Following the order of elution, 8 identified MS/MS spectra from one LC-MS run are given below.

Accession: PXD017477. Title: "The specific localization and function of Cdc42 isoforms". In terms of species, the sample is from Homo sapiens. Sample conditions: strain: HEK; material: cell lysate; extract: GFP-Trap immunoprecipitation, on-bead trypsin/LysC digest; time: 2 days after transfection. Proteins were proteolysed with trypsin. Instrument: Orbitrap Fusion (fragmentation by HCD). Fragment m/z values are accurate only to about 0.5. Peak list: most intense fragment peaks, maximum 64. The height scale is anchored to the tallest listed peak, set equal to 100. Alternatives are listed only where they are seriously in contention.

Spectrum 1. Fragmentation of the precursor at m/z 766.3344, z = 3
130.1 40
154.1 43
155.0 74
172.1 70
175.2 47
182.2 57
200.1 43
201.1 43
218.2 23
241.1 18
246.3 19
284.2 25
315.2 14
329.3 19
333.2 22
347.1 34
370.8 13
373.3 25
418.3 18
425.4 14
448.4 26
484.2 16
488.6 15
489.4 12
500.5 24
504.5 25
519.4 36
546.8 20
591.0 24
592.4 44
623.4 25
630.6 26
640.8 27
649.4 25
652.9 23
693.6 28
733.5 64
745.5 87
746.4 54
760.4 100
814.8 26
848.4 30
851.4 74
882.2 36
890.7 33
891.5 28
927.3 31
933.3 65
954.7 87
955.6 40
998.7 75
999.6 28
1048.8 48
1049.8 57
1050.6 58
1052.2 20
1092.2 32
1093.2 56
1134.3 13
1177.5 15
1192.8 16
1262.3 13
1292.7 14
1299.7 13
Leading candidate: LSTSQDAACKDAEECPETAEAK
Match confidence: very likely
Taxon: Homo sapiens
Neutral mass: 2295.981 Da
Annotation: 200.1 y2-H2O | 218.2 y2 | 284.2 b3-H2O | 329.3 y3-H2O | 347.1 y3 | 373.3 y7++ | 418.3 y4 | 519.4 y5 | 745.5 y7 | 746.4 y7 M+1 | 760.4 prec-H2O+++ | 848.4 y8 | 890.7 y17++ | 998.7 y19++ | 1048.8 y20++ | 1177.5 y11 | 1292.7 y12

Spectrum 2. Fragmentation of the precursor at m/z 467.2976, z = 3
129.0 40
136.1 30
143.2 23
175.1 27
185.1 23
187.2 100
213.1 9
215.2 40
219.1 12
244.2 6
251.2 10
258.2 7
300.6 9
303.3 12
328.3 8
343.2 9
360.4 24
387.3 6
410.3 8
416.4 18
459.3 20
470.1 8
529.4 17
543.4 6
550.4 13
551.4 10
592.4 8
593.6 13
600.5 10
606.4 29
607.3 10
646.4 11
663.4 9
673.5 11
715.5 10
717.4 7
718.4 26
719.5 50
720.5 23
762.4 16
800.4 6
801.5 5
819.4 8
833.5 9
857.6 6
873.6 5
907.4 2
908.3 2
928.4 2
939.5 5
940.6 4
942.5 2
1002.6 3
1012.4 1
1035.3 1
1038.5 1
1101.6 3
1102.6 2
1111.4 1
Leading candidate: WLSTLKKVGIVR
Match confidence: very likely
Precursor mass error: -0.1 ppm
Taxon: Homo sapiens
Neutral mass: 1398.871 Da
Annotation: 175.1 y1 | 470.1 b8-H2O++ or b4-H2O | 543.4 y5 | 857.6 b7 | 939.5 b8-NH3

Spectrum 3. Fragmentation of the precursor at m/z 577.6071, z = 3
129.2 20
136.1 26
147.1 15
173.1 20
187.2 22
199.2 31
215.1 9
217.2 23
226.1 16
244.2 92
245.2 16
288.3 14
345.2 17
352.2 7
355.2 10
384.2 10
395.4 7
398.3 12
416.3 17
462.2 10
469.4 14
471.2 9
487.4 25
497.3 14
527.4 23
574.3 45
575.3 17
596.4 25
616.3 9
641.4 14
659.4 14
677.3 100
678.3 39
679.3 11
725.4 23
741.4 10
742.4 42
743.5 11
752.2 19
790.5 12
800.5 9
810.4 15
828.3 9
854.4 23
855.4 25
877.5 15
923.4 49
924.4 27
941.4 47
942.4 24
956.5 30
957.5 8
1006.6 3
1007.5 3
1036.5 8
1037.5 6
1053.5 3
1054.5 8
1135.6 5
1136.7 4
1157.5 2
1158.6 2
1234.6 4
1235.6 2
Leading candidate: IMDHVEESLCSAATPK
Match confidence: very likely
Taxon: Homo sapiens
Neutral mass: 1729.799 Da
Annotation: 129.2 y1-H2O | 147.1 y1 | 173.1 y3++ | 217.2 a2 | 226.1 y2-H2O | 244.2 y2 | 345.2 y3 | 398.3 y4-H2O | 416.3 y4 | 462.2 b8-H2O++ | 471.2 b8++ | 487.4 y5 | 497.3 b4 | 574.3 y6 | 575.3 y6 M+1 | 596.4 b5 | 659.4 y7-H2O | 677.3 y7 | 678.3 y7 M+1 | 725.4 b6 | 790.5 y8 | 800.5 y15-H2O++ | 854.4 b7 | 877.5 y9 | 923.4 b8-H2O | 924.4 b8-H2O M+1 | 941.4 b8 | 942.4 b8 M+1 | 1006.6 y10 | 1036.5 b9-H2O | 1037.5 b9-H2O M+1 | 1054.5 b9 | 1135.6 y11 | 1136.7 y11 M+1 | 1157.5 b10 | 1234.6 y12 | 1235.6 y12 M+1

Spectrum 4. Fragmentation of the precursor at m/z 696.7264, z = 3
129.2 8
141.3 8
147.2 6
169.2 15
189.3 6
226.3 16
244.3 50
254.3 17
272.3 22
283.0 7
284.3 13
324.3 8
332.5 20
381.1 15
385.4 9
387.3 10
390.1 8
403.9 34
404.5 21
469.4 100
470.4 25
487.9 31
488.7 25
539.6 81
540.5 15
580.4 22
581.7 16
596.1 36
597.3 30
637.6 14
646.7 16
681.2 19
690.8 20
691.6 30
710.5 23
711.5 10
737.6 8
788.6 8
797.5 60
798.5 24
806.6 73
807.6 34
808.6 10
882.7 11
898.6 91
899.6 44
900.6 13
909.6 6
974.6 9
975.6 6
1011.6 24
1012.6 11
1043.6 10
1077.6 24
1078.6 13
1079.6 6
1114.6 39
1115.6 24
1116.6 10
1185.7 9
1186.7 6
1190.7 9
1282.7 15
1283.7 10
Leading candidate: RPKPLVDPACITSIQPGAPK
Match confidence: very likely
Taxon: Homo sapiens
Neutral mass: 2087.157 Da
Annotation: 147.2 y1 | 244.3 y2 | 254.3 b2 | 403.9 b7++ | 469.4 y5 | 470.4 y5 M+1 | 487.9 b9++ | 539.6 b10++ | 580.4 y6-NH3 | 596.1 b11++ | 637.6 b12-H2O++ | 646.7 b12++ | 681.2 b13-H2O++ | 691.6 b6 | 710.5 y7 | 711.5 y7 M+1 | 737.6 b14-H2O++ | 788.6 b7-H2O | 797.5 y8 | 798.5 y8 M+1 | 806.6 b7 | 807.6 b7 M+1 | 898.6 y9 | 899.6 y9 M+1 | 974.6 b9 | 975.6 b9 M+1 | 1011.6 y10 | 1012.6 y10 M+1 | 1077.6 b10 | 1078.6 b10 M+1 | 1114.6 y11 | 1115.6 y11 M+1 | 1185.7 y12 | 1186.7 y12 M+1 | 1190.7 b11 | 1282.7 y13 | 1283.7 y13 M+1

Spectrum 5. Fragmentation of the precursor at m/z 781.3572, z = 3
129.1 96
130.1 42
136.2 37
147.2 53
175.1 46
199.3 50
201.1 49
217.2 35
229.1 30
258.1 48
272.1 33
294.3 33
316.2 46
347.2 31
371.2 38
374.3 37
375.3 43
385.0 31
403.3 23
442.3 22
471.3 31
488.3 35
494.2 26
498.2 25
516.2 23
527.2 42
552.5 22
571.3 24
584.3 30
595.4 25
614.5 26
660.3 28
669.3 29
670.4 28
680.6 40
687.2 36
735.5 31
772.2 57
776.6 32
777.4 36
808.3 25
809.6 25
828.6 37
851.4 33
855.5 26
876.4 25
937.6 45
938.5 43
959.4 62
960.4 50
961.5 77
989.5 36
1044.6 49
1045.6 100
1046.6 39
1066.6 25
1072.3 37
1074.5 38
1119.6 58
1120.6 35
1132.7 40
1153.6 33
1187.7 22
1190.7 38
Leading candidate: VEQNSEPCAGSSSESDLQTVFK
Match confidence: very likely
Taxon: Homo sapiens
Neutral mass: 2341.050 Da
Annotation: 129.1 y1-H2O | 147.2 y1 | 201.1 a2 | 229.1 b2 | 294.3 y2 | 375.3 y3-H2O | 471.3 b4 | 494.2 y4 | 595.4 b12++ | 669.3 b6-H2O | 687.2 b6 | 735.5 y6 | 828.6 y16++ | 937.6 y8 | 1066.6 y9 | 1153.6 y10

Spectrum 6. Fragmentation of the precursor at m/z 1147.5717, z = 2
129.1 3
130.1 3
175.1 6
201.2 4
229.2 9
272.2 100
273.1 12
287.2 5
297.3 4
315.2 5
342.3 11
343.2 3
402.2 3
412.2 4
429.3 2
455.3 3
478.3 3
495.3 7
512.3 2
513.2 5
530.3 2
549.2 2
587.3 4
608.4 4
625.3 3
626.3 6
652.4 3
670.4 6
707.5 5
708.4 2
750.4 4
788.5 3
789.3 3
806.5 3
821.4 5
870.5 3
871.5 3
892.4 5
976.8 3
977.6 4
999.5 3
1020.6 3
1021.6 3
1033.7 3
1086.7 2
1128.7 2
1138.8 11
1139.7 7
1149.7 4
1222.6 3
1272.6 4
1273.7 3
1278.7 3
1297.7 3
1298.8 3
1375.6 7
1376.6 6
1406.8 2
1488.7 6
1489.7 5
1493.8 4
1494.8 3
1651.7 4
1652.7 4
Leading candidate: DLLLNTMSQEEKAAYLSDPR
Match confidence: near certain
Precursor mass error: +1.2 ppm
Taxon: Homo sapiens
Neutral mass: 2293.129 Da
Annotation: 175.1 y1 | 201.2 a2 | 229.2 b2 | 272.2 y2 | 342.3 b3 | 455.3 b4 | 587.3 y5 | 652.4 b6-H2O | 670.4 b6 | 750.4 y6 | 821.4 y7 | 870.5 b8-H2O | 892.4 y8 | 999.5 b9-NH3 | 1020.6 y9 | 1128.7 b10-NH3 | 1138.8 prec-H2O++ | 1149.7 y10 | 1278.7 y11 | 1406.8 y12 | 1493.8 y13 | 1494.8 y13 M+1

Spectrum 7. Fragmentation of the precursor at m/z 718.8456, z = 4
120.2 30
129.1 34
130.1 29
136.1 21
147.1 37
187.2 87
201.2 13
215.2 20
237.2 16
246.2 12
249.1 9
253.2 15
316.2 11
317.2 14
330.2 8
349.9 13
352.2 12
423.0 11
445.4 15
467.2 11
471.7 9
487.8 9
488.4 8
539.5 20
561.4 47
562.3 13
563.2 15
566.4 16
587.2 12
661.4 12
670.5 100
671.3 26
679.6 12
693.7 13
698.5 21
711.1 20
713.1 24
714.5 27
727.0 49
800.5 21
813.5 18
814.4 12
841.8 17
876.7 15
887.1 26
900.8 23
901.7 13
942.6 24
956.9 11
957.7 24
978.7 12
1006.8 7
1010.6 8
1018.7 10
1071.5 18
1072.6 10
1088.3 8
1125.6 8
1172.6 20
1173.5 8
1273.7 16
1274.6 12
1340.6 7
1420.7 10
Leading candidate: TLDHVLTHGCFDIFTTEEDHPFAVK
Match confidence: very likely
Taxon: Homo sapiens
Neutral mass: 2871.353 Da
Annotation: 120.2 imm. F | 129.1 y1-H2O | 147.1 y1 | 187.2 a2 | 215.2 b2 | 246.2 y2 | 317.2 y3 | 330.2 b3 | 349.9 y6++ | 467.2 b4 | 487.8 b9++ | 539.5 b10++ | 561.4 y5 | 562.3 y5 M+1 | 566.4 b5 | 661.4 b6-H2O or b12-H2O++ | 670.5 b12++ | 679.6 b6 | 698.5 y6 | 711.1 y12++ | 714.5 prec-H2O++++ | 727.0 b13++ | 800.5 b14++ | 813.5 y7 | 814.4 y7 M+1 | 876.7 b23+++ | 887.1 y23+++ | 942.6 y8 | 978.7 y17++ | 1071.5 y9 | 1072.6 y9 M+1 | 1088.3 b19++ | 1172.6 y10 | 1173.5 y10 M+1 | 1273.7 y11 | 1274.6 y11 M+1 | 1420.7 y12

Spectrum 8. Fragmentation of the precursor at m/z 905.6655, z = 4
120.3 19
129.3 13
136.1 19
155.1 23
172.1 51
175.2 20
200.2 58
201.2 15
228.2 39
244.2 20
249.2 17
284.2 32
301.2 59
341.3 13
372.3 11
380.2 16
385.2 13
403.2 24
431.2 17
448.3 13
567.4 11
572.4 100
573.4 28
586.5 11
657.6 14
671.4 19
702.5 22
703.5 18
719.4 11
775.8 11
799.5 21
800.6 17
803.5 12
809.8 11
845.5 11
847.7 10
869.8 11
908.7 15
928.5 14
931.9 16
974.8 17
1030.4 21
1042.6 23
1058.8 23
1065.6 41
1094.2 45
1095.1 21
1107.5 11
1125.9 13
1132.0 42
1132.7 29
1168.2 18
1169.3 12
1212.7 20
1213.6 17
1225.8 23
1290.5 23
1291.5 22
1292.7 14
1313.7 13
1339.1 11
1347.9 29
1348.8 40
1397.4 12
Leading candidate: GNEFFCEVDEDYIQDKFNLTGLNEQVPHYR
Match confidence: very likely
Taxon: Homo sapiens
Neutral mass: 3618.633 Da
Annotation: 120.3 imm. F | 136.1 imm. Y | 155.1 b2-NH3 | 172.1 b2 | 175.2 y1 | 284.2 b3-NH3 | 301.2 b3 | 431.2 b4-NH3 | 448.3 b4 | 572.4 y4 | 573.4 y4 M+1 | 657.6 y11++ | 671.4 y5 | 799.5 y6 | 908.7 y15++ | 928.5 y7 | 931.9 y23+++ | 1030.4 y17++ | 1042.6 y8 | 1107.5 y27+++ | 1168.2 y19++ | 1212.7 y10 | 1213.6 y10 M+1 | 1225.8 y20++ | 1290.5 y21++ | 1313.7 y11 | 1347.9 y22++ | 1397.4 y23++